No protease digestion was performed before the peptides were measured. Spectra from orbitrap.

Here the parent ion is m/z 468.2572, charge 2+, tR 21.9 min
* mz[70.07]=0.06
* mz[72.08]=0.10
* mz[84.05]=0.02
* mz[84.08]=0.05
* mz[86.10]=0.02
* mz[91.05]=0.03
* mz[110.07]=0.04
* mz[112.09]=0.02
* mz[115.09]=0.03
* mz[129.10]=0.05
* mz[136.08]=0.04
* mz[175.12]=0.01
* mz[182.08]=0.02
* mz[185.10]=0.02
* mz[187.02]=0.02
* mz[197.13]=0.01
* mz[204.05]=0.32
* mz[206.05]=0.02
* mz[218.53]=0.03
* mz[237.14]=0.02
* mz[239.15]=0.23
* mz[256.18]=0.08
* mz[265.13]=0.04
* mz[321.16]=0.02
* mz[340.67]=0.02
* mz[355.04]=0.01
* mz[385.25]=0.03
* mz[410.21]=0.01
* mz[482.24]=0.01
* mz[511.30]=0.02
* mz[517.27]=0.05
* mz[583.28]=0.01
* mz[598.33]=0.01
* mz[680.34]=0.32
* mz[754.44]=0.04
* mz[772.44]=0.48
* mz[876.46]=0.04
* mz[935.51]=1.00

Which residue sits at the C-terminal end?
Tyrosine (Y).

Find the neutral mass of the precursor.
Evaluating 2 × (m/z − 1.00728) gives 934.500 Da.

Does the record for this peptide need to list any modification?
No modification to report.

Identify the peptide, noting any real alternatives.
VRPSASRY, 99%

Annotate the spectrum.
immonium P 70.07
immonium V 72.08
immonium R-NH3 112.09
immonium Y 136.08
y1 182.08
b2-NH3 239.15
b2 256.18
y2-NH3 321.16
y6(2+) 340.67
y7-NH3(2+) 410.21
b5 511.30
y5 583.28
b6 598.33
y6 680.34
b7 754.44
prec 935.51